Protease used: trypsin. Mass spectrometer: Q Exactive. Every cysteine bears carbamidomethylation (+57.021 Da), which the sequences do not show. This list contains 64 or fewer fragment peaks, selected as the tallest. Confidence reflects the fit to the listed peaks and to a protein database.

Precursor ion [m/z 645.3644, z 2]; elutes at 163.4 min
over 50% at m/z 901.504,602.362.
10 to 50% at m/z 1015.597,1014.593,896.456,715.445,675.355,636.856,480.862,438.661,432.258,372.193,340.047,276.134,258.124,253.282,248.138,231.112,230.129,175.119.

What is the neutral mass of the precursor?
1288.714 Da, found by subtracting 1.00728 from the m/z and multiplying the difference by 2.

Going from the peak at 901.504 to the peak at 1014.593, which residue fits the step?
The observed gap, 113.089, agrees with the residue mass of leucine or isoleucine (L/I), 113.084.

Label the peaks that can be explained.
y9 = 901.504, y6 = 602.362, y10 13C = 1015.597, y10 = 1014.593, y1 = 175.119, a2 = 248.138, y7 = 715.445, parent-NH3(2+) = 636.856, b2-H2O = 258.124, y4 = 432.258, b3-NH3 = 372.193, b2 = 276.134

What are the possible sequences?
{"QFLGELGLSLGR": "99%"}

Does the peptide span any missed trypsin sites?
Count: 0.